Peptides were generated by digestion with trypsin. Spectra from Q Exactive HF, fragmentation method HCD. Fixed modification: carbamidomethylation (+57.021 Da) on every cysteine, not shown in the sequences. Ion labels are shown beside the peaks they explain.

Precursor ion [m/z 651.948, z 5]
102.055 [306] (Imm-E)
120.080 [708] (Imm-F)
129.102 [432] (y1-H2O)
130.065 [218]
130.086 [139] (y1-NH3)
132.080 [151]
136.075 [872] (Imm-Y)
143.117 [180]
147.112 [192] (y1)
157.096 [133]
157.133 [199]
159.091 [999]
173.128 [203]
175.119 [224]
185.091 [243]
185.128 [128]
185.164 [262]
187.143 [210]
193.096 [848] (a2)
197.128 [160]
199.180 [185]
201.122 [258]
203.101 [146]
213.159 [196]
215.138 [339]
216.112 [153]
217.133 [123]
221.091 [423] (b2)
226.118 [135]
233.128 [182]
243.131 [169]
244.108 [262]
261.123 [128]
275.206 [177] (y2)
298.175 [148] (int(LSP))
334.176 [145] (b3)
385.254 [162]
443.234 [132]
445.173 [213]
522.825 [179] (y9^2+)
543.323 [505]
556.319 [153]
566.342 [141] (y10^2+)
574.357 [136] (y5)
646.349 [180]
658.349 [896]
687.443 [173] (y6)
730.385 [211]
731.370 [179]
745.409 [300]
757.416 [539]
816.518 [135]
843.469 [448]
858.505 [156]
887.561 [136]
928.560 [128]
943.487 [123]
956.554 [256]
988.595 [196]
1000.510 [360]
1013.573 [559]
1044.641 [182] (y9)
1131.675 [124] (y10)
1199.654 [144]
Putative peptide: GYLSPYFINKPETGSVELESPFILLADKK
P(correct): 90%
Modified residues: none
Calculated mass: 3254.7115 Da
Intensity explained: 31%
Bond coverage: 8 of 28
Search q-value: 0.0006